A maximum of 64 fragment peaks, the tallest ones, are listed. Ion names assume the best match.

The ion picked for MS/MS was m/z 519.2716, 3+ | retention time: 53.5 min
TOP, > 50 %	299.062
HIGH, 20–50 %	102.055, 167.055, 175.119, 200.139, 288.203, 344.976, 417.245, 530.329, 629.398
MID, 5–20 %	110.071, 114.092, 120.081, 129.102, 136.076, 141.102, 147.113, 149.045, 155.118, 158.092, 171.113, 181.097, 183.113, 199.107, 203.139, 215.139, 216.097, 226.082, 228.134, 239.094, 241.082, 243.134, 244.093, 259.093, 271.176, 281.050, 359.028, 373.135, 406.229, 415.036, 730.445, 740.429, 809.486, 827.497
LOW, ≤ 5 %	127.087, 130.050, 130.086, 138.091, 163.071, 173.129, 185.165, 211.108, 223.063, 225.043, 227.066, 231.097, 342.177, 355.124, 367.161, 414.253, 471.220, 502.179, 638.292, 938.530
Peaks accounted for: 102.055 is immonium E, 158.092 is y1-NH3, 175.119 is y1, 200.139 is a2, 211.108 is b2-NH3, 228.134 is b2, 271.176 is y2-NH3, 288.203 is y2, 342.177 is b3, 355.124 is internal NEE-H2O, 373.135 is internal NEE, 414.253 is y7 2+, 417.245 is y3, 471.220 is b4, 502.179 is internal NEEE, 530.329 is y4, 629.398 is y5, 730.445 is y6, 809.486 is y7-H2O, 827.497 is y7, 938.530 is y8-H2O
Peptide call: NLNEEEPTVLELR
Estimated confidence: 0.99
Modified residues: none
Precursor mass error: +2.6 ppm
Protein match: Paraoxonase (PON1, F7DTV1)
Position in protein: 122-134
Observed mass: 1554.793 Da
Peptide ends: one end was not made by the enzyme

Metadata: Species of origin: Equus caballus. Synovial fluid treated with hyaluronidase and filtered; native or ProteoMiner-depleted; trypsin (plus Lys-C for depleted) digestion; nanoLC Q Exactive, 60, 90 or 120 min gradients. The proteins were cleaved with trypsin. Instrument for these spectra: Q Exactive.